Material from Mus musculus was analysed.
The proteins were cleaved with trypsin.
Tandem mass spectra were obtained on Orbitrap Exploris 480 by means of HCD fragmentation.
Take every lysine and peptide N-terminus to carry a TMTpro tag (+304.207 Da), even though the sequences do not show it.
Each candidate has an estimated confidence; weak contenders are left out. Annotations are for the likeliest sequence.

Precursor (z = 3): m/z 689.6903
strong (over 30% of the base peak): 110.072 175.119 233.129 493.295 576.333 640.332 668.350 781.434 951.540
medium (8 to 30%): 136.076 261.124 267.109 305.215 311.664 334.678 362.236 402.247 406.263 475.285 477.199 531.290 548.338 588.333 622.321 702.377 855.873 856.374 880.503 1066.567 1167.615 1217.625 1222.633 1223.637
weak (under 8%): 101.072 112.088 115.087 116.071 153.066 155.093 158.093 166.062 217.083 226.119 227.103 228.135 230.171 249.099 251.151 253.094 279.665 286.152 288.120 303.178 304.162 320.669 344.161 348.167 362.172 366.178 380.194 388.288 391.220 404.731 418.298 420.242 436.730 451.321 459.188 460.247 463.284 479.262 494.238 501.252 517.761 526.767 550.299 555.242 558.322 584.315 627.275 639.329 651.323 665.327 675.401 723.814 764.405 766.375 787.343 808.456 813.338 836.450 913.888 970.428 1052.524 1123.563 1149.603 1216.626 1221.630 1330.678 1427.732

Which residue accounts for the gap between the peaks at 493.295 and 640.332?
Here the gap is 147.037, a match for methionine (M) with oxidation with its residue mass of 147.035.

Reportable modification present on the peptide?
Yes. Present: oxidation on M3.

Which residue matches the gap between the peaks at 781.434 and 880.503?
The spacing of 99.069 matches valine (V), whose residue mass is 99.068.

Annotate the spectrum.
- b3, 640.332
- y6, 781.434
- y1, 175.119
- y5, 668.350
- imm H, 110.072
- b3-CH4SO, 576.333
- int(PY-CO), 233.129
- y8, 951.540
- b2, 493.295
- b2-H2O, 475.285
- y9, 1066.567
- y4, 531.290
- y10, 1167.615
- y5++, 334.678
- y7, 880.503
- y3, 402.247
- int(PYTD), 477.199
- b1, 406.263
- b9-CH4SO isotope, 1223.637
- b3-H2O, 622.321
- b9-CH4SO, 1222.633
- int(HE), 267.109
- imm Y, 136.076
- tag ion, 305.215
- int(PY), 261.124
- int(IHE), 380.194
- y1-NH3, 158.093
- y5-NH3, 651.323
- int(PYT-H2O), 344.161
- y12, 1427.732
- int(HEV), 366.178
- int(PYT), 362.172
- b7-CH4SO, 1052.524
- int(VIHE), 479.262
- int(IH), 251.151
- y11, 1330.678
- y2, 303.178
- imm R-NH3, 112.088
- b5-CH4SO, 836.450
- y6++, 391.220
- y2-NH3, 286.152
- int(HEV-H2O), 348.167
- int(TDA), 288.120
- int(TD), 217.083
- int(HE-H2O), 249.099
- b8-CH4SO, 1123.563
- int(HEVQ), 494.238
- y6-NH3, 764.405
- y10++, 584.315
- imm Q, 101.072
- int(VQ), 228.135
- y10-H2O, 1149.603

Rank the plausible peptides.
TSM(+15.99)PYTDAVIHEVQR [almost certain, 99%]

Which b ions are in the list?
b1, b2 and b3.